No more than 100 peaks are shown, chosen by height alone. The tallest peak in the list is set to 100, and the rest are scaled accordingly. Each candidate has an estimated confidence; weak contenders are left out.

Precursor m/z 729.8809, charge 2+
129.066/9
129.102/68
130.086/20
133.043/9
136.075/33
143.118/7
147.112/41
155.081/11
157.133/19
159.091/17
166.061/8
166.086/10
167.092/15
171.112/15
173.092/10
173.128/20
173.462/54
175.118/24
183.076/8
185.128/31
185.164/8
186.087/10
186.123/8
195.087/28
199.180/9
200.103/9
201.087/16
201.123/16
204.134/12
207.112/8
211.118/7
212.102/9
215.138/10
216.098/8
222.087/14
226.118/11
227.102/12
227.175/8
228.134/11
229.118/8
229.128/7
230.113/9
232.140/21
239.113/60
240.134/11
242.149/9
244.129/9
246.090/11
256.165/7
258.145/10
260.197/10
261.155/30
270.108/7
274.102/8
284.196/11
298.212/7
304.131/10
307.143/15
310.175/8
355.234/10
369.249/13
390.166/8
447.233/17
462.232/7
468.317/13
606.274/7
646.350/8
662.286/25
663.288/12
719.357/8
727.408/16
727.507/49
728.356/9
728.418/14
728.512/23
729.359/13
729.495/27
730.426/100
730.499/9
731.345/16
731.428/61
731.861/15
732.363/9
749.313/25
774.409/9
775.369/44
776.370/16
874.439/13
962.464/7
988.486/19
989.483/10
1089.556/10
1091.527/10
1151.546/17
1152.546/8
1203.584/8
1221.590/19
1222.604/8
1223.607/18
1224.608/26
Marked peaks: 147.11 -> y1 +K; 261.16 -> y2 +N; 462.23 -> y4 +NS; 646.35 -> y6 +AL; 774.41 -> y7 +Q; 1089.56 -> y10 +TDV; 1203.58 -> y11 +N; 185.13 -> b2 +IA; 256.17 -> b3 +A; 129.10 -> y1-H2O; 130.09 -> y1-NH3; 244.13 -> y2-NH3; 157.13 -> a2
Putative IDs:
1. IAANTDVQALNSNK (99%)
Modified residues: none
Calculated monoisotopic mass: 1457.7474 Da
Precursor error: -0.1 ppm
Explained intensity: 16%
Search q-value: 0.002
Specificity: one end was not made by the enzyme
Order not fixed by the main ion series: I1-A2, T5-V7, A9-L10, N11-S12

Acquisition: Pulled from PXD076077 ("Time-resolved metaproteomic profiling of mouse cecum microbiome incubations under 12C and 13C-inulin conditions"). Peptides were generated by digestion with trypsin. MS2 spectra: HCD, acquired on Orbitrap Fusion.